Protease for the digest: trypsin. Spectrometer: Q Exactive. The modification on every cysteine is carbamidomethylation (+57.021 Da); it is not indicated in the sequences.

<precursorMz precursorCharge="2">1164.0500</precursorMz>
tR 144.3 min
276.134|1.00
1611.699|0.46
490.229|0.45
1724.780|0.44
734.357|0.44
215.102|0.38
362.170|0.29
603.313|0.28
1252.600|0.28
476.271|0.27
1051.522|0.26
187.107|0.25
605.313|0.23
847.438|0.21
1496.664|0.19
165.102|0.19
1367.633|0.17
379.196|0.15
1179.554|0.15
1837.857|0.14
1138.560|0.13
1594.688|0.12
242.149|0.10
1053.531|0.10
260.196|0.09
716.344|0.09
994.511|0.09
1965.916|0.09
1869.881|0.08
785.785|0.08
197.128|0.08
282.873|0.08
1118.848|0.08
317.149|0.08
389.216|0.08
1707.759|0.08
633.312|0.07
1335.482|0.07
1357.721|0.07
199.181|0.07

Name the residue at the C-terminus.
K, that is, lysine.

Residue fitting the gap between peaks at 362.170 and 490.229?
A residue mass of 128.059, that of glutamine (Q), matches the observed gap of 128.059.

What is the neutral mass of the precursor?
2326.085 Da = 2 × (m/z − 1.00728).

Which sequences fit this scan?
* DVFQILDEDNSGFIEESELK	99%

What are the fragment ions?
internal FQ (276.134) | y14+ (1611.699) | b4+ (490.229) | y15+ (1724.780) | y6+ (734.357) | b2+ (215.102) | b3+ (362.170) | b5+ (603.313) | y11+ (1252.600) | y4+ (476.271) | y9+ (1051.522) | a2+ (187.107) | y5+ (605.313) | y7+ (847.438) | y13+ (1496.664) | y12+ (1367.633) | y16+ (1837.857) | y10+ (1138.560) | internal QI (242.149) | y2+ (260.196) | y6-H2O+ (716.344) | y8+ (994.511) | y17+ (1965.916) | internal FQI (389.216) | y15-NH3+ (1707.759)

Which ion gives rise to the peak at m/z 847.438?
Peak at m/z 847.438, assigned y7+: the last 7 residues (IEESELK), charge 1+.

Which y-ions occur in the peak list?
y2, y4, y5, y6, y7, y8, y9, y10, y11, y12, y13, y14, y15, y16 and y17.